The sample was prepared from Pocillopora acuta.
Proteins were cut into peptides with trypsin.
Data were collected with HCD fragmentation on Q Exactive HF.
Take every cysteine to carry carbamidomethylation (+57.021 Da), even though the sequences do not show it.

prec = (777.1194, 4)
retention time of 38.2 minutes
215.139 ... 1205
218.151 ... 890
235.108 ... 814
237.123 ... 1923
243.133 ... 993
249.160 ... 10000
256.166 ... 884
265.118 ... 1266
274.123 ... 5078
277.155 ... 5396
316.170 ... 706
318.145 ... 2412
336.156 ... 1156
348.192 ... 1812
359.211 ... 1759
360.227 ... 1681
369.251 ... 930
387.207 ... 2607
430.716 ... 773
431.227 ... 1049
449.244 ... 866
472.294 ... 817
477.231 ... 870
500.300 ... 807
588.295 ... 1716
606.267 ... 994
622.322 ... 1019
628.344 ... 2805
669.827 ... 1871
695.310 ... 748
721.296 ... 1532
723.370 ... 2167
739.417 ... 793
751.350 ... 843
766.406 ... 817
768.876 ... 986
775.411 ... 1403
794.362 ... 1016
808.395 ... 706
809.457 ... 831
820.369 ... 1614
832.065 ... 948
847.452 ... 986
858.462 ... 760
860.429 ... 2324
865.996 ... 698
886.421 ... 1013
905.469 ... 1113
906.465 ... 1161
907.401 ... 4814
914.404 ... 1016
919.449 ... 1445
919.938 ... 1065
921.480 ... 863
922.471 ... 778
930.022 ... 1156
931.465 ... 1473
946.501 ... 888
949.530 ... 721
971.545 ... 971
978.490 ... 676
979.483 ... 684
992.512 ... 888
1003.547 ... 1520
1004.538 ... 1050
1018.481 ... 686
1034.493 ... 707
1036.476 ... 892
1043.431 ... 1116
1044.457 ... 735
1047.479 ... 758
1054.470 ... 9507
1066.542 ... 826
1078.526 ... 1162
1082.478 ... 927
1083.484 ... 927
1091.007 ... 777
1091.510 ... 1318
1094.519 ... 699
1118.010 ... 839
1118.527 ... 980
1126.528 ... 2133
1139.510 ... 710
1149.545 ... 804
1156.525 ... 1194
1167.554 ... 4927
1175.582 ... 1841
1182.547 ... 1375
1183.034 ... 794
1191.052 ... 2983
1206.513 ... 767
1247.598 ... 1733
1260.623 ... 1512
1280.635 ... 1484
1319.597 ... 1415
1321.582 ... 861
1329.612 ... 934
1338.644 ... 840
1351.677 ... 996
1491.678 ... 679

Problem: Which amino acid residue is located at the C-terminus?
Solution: Lysine (K)

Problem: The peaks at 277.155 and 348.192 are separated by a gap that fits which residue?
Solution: Difference 71.037, in line with alanine (A) (residue mass 71.037).

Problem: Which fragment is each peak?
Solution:
218.151: y2
249.160: a2
277.155: b2
318.145: YAT-H2O internal
336.156: YAT internal
348.192: b3
360.227: y4
430.716: y8^2
431.227: b4-H2O
449.244: b4
588.295: y11^2
622.322: y6
669.827: y12^2
723.370: y7
751.350: y20^3
794.362: y21^3
832.065: y22^3
860.429: y8
886.421: y23^3
919.449: y16^2
931.465: y9
1078.526: y10
1082.478: y19-NH3^2
1091.007: y19^2
1091.510: y19^2 iso1
1118.010: y20-NH3^2
1126.528: y20^2
1175.582: y11
1182.547: y21-NH3^2
1183.034: b20-H2O^2
1191.052: y21^2
1247.598: y22^2
1338.644: y12

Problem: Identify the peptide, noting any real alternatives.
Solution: {"LYATYLEANNDIRDDYPFAHTFDAAAK": 0.99}
Another precursor seems to contribute: MAALLFSVDEENSK (2+, m/z 777.38): b3 274.123, b4 387.207, y4 477.231, y7 820.369, y8 907.401, y9 1054.470, y10 1167.554, y11 1280.635, y12 1351.677